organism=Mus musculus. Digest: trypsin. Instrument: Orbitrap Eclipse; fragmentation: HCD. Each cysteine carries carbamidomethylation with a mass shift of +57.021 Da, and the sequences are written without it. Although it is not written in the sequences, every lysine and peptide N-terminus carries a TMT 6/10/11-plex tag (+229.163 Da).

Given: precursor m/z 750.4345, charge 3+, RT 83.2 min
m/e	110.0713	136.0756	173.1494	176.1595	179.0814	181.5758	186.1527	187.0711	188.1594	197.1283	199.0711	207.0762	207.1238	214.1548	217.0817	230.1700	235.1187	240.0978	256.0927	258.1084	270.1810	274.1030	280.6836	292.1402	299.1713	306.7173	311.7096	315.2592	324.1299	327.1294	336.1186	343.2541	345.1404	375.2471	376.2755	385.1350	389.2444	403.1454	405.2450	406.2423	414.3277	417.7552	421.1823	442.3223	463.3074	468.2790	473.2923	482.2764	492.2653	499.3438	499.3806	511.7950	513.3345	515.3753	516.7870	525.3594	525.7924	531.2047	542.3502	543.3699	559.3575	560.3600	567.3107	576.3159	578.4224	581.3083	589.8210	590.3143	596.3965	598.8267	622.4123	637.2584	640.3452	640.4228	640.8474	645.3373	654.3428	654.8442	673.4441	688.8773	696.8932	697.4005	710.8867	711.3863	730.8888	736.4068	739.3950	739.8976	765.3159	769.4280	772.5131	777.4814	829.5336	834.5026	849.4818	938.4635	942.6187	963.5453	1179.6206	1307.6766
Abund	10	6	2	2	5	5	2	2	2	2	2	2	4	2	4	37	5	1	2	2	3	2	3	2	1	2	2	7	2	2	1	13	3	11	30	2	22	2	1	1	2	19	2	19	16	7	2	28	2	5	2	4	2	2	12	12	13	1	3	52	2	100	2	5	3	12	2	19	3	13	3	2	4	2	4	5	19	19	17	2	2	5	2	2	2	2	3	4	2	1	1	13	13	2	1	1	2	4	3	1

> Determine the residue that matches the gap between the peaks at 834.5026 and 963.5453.
The residue mass of glutamate (E) is 129.0426, which matches the gap of 129.0427.

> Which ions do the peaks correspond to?
376.2755 [y1 +K]; 463.3074 [y2 +S]; 560.3600 [y3 +P]; 280.6836 [y3 2+]; 673.4441 [y4 +I]; 772.5131 [y5 +V]; 829.5336 [y6 +G]; 942.6187 [y7 +I]; 343.2541 [b1 +L]; 442.3223 [b2 +V]; 543.3699 [b3 +T]; 640.4228 [b4 +P]; 777.4814 [b5 +H]; 389.2444 [b5 2+]; 834.5026 [b6 +G]; 417.7552 [b6 2+]; 963.5453 [b7 +E]; 482.2764 [b7 2+]; 525.7924 [b8 2+ +S]; 1179.6206 [b9 +E]; 590.3143 [b9 2+]; 1307.6766 [b10 +Q]; 654.3428 [b10 2+]; 710.8867 [b11 2+ +I]; 739.3950 [b12 2+ +G]; 542.3502 [y3-H2O]; 525.3594 [b3-H2O]; 622.4123 [b4-H2O]; 516.7870 [b8-H2O 2+]; 581.3083 [b9-H2O 2+]; 645.3373 [b10-H2O 2+]; 730.8888 [b12-NH3 2+]; 315.2592 [a1]; 414.3277 [a2]; 515.3753 [a3]; 187.0711 [internal GE]; 199.0711 [internal ES-H2O]; 207.1238 [internal PH-CO]; 217.0817 [internal ES]; 235.1187 [internal PH]; 240.0978 [internal EQ-H2O]; 256.0927 [internal GES-H2O]; 258.1084 [internal EQ]; 270.1810 [internal IGV]; 274.1030 [internal GES]; 292.1402 [internal PHG]; 299.1713 [internal QIG]; 324.1299 [internal HGE]; 327.1294 [internal SEQ-H2O]; 345.1404 [internal SEQ]; 403.1454 [internal GESE]; 421.1823 [internal PHGE]; 637.2584 [internal PHGESE]; 110.0713 [imm(H)]; 230.1700 [whole tag]; 654.8442 [b10 2+ isotope]; 711.3863 [b11 2+ isotope]; 739.8976 [b12 2+ isotope]

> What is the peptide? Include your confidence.
LVTPHGESEQIGVIPSK
Chance of being right: 99%

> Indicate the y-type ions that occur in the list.
y1, y2, y3, y4, y5, y6 and y7.